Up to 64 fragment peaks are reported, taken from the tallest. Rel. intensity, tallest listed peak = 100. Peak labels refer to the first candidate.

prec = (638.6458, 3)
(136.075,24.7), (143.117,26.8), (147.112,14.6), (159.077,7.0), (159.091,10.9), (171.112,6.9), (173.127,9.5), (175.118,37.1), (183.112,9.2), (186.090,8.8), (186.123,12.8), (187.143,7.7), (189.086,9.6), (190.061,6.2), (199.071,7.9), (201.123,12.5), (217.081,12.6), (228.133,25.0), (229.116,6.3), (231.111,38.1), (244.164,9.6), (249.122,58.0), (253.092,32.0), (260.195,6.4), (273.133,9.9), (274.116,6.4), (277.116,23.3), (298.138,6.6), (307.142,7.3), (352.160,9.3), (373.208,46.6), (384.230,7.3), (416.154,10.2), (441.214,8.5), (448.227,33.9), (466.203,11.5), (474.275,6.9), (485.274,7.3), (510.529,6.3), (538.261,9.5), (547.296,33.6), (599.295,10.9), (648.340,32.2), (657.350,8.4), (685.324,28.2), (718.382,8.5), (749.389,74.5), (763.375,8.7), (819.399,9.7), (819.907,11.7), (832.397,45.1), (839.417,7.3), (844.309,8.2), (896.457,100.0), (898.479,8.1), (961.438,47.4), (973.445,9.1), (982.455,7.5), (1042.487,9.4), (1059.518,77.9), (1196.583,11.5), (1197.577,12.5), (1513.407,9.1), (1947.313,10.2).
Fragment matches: 896.457 = y7, 1059.518 = y8, 749.389 = y6, 249.122 = a2, 175.118 = y1, 448.227 = y3, 547.296 = y4, 648.340 = y5, 253.092 = DH internal, 228.133 = LN internal, 136.075 = Y immonium, 277.116 = b2, 1197.577 = y9 M+1, 201.123 = TV internal, 819.907 = y13 2+ M+1, 466.203 = NVDH internal, 1196.583 = y9, 159.091 = W immonium, 416.154 = DHY internal, 819.399 = y13 2+, 173.127 = TV-CO internal, 1042.487 = y8-NH3, 352.160 = VDH internal, 183.112 = TV-H2O internal, 274.116 = SW internal
ID: EFLNVDHYFTTVSWR
Conf.: near certain
Formula: C90H124N22O25; Error: +2.5 ppm; Matched intensity: 57%; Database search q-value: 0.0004; From protein: Uncharacterized protein (MEDL_56163, A0A8S3UCR0); Protein positions: 273-287

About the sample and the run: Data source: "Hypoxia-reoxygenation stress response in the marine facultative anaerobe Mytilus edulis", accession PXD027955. Organism(s): Mytilus edulis. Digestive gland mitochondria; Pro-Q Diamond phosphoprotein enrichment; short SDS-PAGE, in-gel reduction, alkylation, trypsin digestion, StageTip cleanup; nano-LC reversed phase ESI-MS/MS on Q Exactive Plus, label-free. The sample: material: digestive gland mitochondria; extract: phosphoprotein enrichment; treatment: normoxic control. For digestion, trypsin was used.